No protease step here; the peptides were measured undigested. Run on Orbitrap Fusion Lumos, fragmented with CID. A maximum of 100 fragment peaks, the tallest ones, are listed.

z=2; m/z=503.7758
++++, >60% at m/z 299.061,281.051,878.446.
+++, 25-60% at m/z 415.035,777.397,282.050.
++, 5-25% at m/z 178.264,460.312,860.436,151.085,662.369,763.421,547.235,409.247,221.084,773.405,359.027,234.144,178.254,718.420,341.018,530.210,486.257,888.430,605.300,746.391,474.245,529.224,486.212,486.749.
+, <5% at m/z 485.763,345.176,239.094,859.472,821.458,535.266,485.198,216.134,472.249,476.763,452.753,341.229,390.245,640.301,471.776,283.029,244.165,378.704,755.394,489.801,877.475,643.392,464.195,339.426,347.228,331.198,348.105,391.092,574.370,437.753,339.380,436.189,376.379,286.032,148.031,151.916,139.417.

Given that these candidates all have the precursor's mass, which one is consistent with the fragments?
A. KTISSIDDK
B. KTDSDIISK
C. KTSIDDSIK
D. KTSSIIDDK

Option B, KTDSDIISK.

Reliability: 99%
Ion assignments: 878.446 is y8, 777.397 is y7, 460.312 is y4, 860.436 is b8, 662.369 is y6, 547.235 is b5, 773.405 is b7, 234.144 is y2, 530.210 is b5-NH3, 529.224 is b5-H2O, 345.176 is b3, 216.134 is y2-H2O, 755.394 is b7-H2O, 347.228 is y3